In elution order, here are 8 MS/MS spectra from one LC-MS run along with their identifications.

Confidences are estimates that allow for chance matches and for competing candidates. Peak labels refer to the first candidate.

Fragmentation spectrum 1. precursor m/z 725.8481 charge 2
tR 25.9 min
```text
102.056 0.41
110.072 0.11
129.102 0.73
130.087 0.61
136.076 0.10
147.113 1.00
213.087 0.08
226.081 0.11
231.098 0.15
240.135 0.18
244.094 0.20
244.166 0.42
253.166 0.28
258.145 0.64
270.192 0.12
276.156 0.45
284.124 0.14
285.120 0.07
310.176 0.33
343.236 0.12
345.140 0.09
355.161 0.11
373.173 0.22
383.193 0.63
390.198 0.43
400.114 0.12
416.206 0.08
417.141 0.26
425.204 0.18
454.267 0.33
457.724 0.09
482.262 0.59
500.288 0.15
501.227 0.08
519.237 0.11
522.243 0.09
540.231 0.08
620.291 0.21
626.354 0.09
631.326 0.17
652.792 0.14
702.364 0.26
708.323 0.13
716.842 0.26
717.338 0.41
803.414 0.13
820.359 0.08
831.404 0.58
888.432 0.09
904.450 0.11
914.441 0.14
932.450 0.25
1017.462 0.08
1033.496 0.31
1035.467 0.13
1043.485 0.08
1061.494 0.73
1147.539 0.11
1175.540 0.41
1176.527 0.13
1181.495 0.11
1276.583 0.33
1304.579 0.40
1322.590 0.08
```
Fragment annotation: 147.11 (y1+), 276.16 (y2+), 390.20 (y3+), 519.24 (y4+), 620.29 (y5+), 820.36 (y7+), 1181.50 (y10+), 270.19 (b2+), 500.29 (b4+), 631.33 (b5+), 702.36 (b6+), 831.40 (b7+), 416.21 (b7++), 932.45 (b8+), 1061.49 (b9+), 1175.54 (b10+), 1304.58 (b11+), 652.79 (b11++), 129.10 (y1-H2O+), 130.09 (y1-NH3+), 258.15 (y2-H2O+), 373.17 (y3-NH3+), 501.23 (y4-H2O+), 253.17 (b2-NH3+), 914.44 (b8-H2O+), 457.72 (b8-H2O++), 1043.49 (b9-H2O+), 522.24 (b9-H2O++), 803.41 (a7+), 1033.50 (a9+), 1147.54 (a10+), 1276.58 (a11+), 716.84 (precursor-H2O++), 717.34 (precursor-NH3++), 213.09 (int(TE-H2O)), 226.08 (int(EN-H2O)), 231.10 (int(TE)), 244.09 (int(EN)), 345.14 (int(TEN)), 102.06 (immonium E)
Putative peptide: IRTEMAETENEK (secure)

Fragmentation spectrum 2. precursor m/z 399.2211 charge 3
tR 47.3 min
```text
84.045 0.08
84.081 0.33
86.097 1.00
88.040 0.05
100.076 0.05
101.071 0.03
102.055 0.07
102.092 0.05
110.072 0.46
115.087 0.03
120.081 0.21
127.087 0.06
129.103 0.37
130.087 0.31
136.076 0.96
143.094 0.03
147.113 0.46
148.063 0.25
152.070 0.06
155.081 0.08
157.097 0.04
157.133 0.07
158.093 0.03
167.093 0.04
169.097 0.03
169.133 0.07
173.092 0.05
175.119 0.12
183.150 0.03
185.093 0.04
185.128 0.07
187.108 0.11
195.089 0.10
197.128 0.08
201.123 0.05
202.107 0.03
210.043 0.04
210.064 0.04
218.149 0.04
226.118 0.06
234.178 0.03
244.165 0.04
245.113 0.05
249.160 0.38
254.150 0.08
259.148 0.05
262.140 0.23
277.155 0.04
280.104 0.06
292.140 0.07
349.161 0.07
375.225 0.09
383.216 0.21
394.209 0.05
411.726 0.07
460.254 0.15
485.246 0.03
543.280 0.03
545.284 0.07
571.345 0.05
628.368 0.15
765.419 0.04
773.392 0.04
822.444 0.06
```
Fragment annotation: 147.11 (y1+), 262.14 (y2+), 375.23 (y3+), 571.35 (y5+), 628.37 (y6+), 765.42 (y7+), 383.22 (y7++), 822.44 (y8+), 411.73 (y8++), 460.25 (y9++), 277.16 (b2+), 129.10 (y1-H2O+), 130.09 (y1-NH3+), 245.11 (y2-NH3+), 249.16 (a2+), 127.09 (int(PG-CO)), 155.08 (int(PG)), 167.09 (int(GH-CO)), 169.13 (int(PV-CO)), 195.09 (int(GH)), 197.13 (int(PV)), 254.15 (int(GPV)), 292.14 (int(PGH)), 349.16 (int(PGHG)), 545.28 (int(PGHGPV)), 84.08 (immonium K-NH3), 86.10 (immonium L/I), 88.04 (immonium D), 110.07 (immonium H), 136.08 (immonium Y)
Putative peptide: IYPGHGPVIDK (secure)

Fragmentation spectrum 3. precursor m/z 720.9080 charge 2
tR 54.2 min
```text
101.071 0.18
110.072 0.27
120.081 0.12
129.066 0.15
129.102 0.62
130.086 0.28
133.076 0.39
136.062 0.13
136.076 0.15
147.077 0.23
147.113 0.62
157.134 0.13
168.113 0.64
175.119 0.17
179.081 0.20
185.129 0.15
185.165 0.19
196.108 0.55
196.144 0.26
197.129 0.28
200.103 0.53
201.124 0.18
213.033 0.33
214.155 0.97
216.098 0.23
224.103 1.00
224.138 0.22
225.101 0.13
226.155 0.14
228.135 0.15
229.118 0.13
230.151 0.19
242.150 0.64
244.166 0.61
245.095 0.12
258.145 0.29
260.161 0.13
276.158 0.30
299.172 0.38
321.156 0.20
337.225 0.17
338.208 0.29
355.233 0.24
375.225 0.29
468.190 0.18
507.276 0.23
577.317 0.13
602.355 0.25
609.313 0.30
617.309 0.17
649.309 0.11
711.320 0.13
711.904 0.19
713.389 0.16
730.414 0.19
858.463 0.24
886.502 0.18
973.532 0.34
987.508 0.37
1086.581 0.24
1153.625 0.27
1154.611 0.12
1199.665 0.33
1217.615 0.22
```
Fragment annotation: 147.11 (y1+), 244.17 (y2+), 858.46 (y8+), 987.51 (y9+), 1086.58 (y10+), 1199.67 (y11+), 242.15 (b2+), 355.23 (b3+), 129.10 (y1-H2O+), 130.09 (y1-NH3+), 226.16 (y2-H2O+), 224.14 (b2-H2O+), 337.23 (b3-H2O+), 338.21 (b3-NH3+), 101.07 (a1+), 214.16 (a2+), 711.90 (precursor-H2O++)
Putative peptide: QILVEGDNVTKPK (secure)

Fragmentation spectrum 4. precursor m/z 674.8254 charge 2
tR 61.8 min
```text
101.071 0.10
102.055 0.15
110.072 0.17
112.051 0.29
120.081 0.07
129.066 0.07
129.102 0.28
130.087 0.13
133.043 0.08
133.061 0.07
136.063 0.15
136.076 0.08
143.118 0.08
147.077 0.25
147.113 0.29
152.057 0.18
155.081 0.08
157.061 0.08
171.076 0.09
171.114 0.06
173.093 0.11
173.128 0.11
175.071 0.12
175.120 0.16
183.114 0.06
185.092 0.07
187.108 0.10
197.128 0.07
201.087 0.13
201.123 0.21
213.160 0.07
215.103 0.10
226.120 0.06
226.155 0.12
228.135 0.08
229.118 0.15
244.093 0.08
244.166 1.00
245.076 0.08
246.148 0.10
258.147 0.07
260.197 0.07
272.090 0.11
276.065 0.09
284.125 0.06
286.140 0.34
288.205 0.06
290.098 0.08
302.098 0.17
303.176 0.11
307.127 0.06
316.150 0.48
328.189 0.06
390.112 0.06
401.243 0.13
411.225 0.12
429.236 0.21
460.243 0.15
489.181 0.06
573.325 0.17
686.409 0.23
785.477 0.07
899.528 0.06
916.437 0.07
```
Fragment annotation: 147.11 (y1+), 244.17 (y2+), 460.24 (y4+), 573.33 (y5+), 686.41 (y6+), 785.48 (y7+), 899.53 (y8+), 175.07 (b2+), 290.10 (b3+), 129.10 (y1-H2O+), 130.09 (y1-NH3+), 226.16 (y2-H2O+), 157.06 (b2-H2O+), 272.09 (b3-H2O+), 147.08 (a2+), 133.04 (immonium C(cam))
Putative peptide: SSDC(+57.02)NVIITDPK (secure)

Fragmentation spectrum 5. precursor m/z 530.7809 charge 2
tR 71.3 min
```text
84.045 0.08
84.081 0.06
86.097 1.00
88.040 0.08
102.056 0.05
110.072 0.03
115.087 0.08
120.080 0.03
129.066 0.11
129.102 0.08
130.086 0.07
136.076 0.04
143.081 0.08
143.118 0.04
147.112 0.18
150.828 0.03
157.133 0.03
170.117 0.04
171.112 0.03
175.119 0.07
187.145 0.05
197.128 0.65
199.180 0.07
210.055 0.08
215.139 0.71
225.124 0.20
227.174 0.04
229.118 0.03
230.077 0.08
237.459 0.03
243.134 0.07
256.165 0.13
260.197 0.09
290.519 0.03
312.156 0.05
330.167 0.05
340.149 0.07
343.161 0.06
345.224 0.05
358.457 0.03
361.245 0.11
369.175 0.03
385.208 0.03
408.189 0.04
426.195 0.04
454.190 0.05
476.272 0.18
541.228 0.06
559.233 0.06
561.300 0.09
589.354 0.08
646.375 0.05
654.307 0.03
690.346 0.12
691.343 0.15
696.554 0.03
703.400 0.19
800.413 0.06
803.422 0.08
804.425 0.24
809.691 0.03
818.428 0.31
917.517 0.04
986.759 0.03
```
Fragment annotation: 147.11 (y1+), 260.20 (y2+), 361.25 (y3+), 476.27 (y4+), 589.35 (y5+), 646.38 (y6+), 703.40 (y7+), 818.43 (y8+), 243.13 (b2+), 129.10 (y1-H2O+), 130.09 (y1-NH3+), 800.41 (y8-H2O+), 225.12 (b2-H2O+), 340.15 (b3-H2O+), 454.19 (b5-H2O+), 102.06 (a1+), 215.14 (a2+), 330.17 (a3+), 143.12 (int(GL-CO)), 171.11 (int(GL)), 229.12 (int(ID)), 230.08 (int(DGG)), 343.16 (int(IDGG)), 84.05 (immonium E-H2O), 84.08 (immonium K-NH3), 86.10 (immonium L/I), 88.04 (immonium D)
Putative peptide: EIDGGLDTIK (secure)

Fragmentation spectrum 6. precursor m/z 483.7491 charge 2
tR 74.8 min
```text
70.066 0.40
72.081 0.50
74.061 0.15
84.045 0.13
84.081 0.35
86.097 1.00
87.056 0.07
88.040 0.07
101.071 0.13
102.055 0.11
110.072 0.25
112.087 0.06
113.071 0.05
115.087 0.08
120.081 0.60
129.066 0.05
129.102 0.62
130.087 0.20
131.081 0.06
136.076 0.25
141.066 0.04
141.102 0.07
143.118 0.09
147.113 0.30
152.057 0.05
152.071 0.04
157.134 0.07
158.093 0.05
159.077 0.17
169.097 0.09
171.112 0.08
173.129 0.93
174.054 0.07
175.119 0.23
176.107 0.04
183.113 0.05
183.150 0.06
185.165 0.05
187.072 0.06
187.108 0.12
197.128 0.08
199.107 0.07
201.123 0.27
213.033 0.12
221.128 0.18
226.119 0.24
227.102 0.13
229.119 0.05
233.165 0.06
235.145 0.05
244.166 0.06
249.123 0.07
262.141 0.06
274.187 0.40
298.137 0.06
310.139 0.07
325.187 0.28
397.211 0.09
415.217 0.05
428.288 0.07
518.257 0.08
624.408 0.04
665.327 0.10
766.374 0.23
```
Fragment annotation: 175.12 (y1+), 274.19 (y2+), 518.26 (y4+), 665.33 (y5+), 766.37 (y6+), 201.12 (b2+), 158.09 (y1-NH3+), 183.11 (b2-H2O+), 173.13 (a2+), 221.13 (int(TF-CO)), 249.12 (int(TF)), 72.08 (immonium V), 74.06 (immonium T), 84.05 (immonium E-H2O), 86.10 (immonium L/I), 88.04 (immonium D), 102.06 (immonium E), 112.09 (immonium R-NH3), 120.08 (immonium F)
Putative peptide: SITFEDVR (secure)

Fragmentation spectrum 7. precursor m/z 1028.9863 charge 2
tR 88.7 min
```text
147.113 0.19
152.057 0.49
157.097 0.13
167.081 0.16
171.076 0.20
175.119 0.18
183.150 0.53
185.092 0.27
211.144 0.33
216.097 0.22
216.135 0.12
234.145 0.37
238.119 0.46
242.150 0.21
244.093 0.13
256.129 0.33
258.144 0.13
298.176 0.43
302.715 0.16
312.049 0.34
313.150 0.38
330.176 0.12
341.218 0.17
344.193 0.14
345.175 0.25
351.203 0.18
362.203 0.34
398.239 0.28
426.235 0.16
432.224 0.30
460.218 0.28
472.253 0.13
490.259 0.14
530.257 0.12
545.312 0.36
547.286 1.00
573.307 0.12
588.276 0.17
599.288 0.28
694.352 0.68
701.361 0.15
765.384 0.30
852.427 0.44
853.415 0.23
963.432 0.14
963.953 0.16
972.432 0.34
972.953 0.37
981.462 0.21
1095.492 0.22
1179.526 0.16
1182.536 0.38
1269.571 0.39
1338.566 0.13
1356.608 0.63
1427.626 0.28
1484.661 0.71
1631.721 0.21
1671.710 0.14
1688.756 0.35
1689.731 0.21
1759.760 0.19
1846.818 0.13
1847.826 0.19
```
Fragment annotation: 147.11 (y1+), 234.15 (y2+), 362.20 (y3+), 490.26 (y4+), 547.29 (y5+), 694.35 (y6+), 765.38 (y7+), 852.43 (y8+), 981.46 (y9+), 1095.49 (y10+), 1182.54 (y11+), 1269.57 (y12+), 1356.61 (y13+), 1427.63 (y14+), 1484.66 (y15+), 1631.72 (y16+), 1688.76 (y17+), 1759.76 (y18+), 1846.82 (y19+), 972.43 (y20++), 211.14 (b2+), 298.18 (b3+), 426.24 (b5+), 573.31 (b6+), 701.36 (b8+), 216.14 (y2-H2O+), 344.19 (y3-H2O+), 345.18 (y3-NH3+), 472.25 (y4-H2O+), 530.26 (y5-NH3+), 1671.71 (y17-NH3+), 963.43 (y20-H2O++), 351.20 (b4-H2O+), 183.15 (a2+), 398.24 (a5+), 157.10 (int(PS-CO)), 167.08 (int(PS-H2O)), 185.09 (int(PS)), 216.10 (int(QS)), 238.12 (int(PSA-H2O)), 244.09 (int(NE)), 256.13 (int(PSA)), 313.15 (int(PSAG)), 460.22 (int(PSAGF)), 1847.83 (y19+ iso1)
Putative peptide: LPSAGFGASSSNESAFGQQSK (secure)

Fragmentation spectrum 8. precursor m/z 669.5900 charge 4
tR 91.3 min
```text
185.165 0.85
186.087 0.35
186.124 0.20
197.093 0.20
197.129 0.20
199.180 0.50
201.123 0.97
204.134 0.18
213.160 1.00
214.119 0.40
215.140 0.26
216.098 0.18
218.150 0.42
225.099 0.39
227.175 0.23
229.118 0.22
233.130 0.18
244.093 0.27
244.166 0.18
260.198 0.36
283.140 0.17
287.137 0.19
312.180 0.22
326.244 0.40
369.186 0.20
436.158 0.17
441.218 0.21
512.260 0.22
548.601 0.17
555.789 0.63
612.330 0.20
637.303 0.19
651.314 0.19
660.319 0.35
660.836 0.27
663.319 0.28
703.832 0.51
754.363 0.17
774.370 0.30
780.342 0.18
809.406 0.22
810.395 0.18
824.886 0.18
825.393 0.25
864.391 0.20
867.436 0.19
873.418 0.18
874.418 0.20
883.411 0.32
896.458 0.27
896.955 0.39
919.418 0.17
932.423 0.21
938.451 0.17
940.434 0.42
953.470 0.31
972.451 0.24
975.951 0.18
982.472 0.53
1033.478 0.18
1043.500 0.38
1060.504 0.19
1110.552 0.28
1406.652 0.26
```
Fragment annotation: 312.18 (y2+), 441.22 (y3+), 512.26 (y4+), 754.36 (y6+), 825.39 (y7+), 972.45 (y8+), 1043.50 (y9+), 1406.65 (y12+), 703.83 (y12++), 883.41 (y16++), 940.43 (y17++), 975.95 (y18++), 213.16 (b2+), 326.24 (b3+), 185.17 (a2+), 287.14 (int(TAN))
Putative peptide: LVLLTANANGSTNPHEAFANQAEHR (secure)

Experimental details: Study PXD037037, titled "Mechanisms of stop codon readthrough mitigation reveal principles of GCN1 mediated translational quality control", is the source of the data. Species listed for the study: Caenorhabditis elegans and Homo sapiens. Proteolysis was carried out with trypsin. MS instrument: Q Exactive HF | fragmentation: HCD.